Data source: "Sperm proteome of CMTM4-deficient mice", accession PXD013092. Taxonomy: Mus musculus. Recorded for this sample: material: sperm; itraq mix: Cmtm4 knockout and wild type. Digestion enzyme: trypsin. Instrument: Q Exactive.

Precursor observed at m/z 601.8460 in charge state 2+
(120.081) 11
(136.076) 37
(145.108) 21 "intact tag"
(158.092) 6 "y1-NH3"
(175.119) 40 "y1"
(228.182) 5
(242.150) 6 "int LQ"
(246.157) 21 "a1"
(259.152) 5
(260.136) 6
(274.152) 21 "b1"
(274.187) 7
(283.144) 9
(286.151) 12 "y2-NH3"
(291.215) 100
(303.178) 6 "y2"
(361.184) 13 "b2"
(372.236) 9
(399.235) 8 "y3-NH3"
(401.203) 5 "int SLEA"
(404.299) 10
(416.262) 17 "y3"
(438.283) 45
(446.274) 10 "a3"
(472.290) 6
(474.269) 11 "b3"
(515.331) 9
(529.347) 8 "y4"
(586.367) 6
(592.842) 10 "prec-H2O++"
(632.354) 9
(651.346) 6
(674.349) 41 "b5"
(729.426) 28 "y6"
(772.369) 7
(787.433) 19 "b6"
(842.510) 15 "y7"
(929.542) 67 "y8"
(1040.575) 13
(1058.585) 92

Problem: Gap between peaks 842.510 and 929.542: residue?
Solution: The observed gap, 87.032, agrees with the residue mass of serine (S), 87.032.

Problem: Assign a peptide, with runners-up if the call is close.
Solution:
1) [+144.1021]-ESLEALLQR	very high, 99%

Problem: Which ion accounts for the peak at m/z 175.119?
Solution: The annotation at m/z 175.119 is y1, which stands for the last residue (R), charge 1+.